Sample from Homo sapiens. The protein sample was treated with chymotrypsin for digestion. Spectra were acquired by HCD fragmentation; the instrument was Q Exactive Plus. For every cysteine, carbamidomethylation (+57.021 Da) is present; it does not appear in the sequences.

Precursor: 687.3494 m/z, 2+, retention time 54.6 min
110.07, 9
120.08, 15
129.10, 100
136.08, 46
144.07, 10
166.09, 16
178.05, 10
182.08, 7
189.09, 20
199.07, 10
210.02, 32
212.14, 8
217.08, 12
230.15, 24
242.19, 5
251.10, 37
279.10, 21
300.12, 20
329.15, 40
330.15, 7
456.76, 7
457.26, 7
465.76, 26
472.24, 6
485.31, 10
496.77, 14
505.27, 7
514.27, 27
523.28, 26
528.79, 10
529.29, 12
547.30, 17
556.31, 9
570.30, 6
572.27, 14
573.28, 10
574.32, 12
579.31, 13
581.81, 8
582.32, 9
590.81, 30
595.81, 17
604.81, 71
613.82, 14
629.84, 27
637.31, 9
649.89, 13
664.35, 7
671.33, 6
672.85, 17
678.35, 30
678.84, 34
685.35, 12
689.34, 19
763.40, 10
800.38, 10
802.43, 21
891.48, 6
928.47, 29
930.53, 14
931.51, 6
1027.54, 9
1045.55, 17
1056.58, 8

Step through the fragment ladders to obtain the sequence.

A precursor at m/z 687.3494 with charge 2+ means a neutral mass of 1372.684 Da.

Stepping through the y ions from the C-terminus, beginning from water plus a proton (19.018):
y1 166.09: +147.07 = F
y2 329.15: +163.06 = Y
y4 572.27: +243.12 = possibly D + K, or G + W, or R + S (order not shown)
y5 685.35: +113.08 = L/I
y6 800.38: +115.03 = D
y7 928.47: +128.09 = K
y8 1056.58: +128.11 = K
Remaining mass between the last y ion and MH+: 317.11 = possibly M + W (order not shown)

b-ion ladder, read starting at the N-terminus, from a single proton (1.007):
b2 217.08: +216.07 = possibly D + T, or E + S (order not shown)
b? 574.32: +357.24 = residues left unassigned
b? 689.34: +115.02 = D
b? 802.43: +113.09 = L/I
b? 930.53: +128.10 = K
b? 1045.55: +115.02 = D
What is left from the last b ion to MH+ less water: 310.13 = possibly F + Y (order not shown)

Given the precursor mass, the b ion at 217.08 and the y ion at 1056.58 break bonds that are 101.04 apart: T

That gives <216.07>TKKDLKDYF; these steps do not settle the rest. Mass does not tell L from I, so L stands for either.

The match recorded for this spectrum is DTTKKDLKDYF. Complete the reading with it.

Gap 216.07 -> DT (216.075)
Total: 1372.687 Da calculated, 1372.684 Da from the precursor.

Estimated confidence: confident
Ion assignments:
120.08	Imm-F
136.08	Imm-Y
166.09	y1+
189.09	a2+
199.07	b2-H2O+
212.14	internal-TK-H2O
217.08	b2+
230.15	internal-TK
242.19	internal-LK
251.10	internal-DY-CO
279.10	internal-DY
300.12	b3-H2O+
329.15	y2+
456.76	b8-H2O++
457.26	b8-H2O++ isotope
465.76	b8++
472.24	internal-DLKD
485.31	internal-KKDL
514.27	b9-H2O++
523.28	b9++
528.79	y8++
529.29	y8++ isotope
556.31	b5-H2O+
570.30	y9-H2O++
572.27	y4+
574.32	b5+
579.31	y9++
595.81	b10-H2O++
604.81	b10++
629.84	y10++
671.33	b6-H2O+
678.35	p-H2O++
678.84	p-NH3++
685.35	y5+
689.34	b6+
800.38	y6+
802.43	b7+
928.47	y7+
930.53	b8+
1027.54	b9-H2O+
1045.55	b9+
1056.58	y8+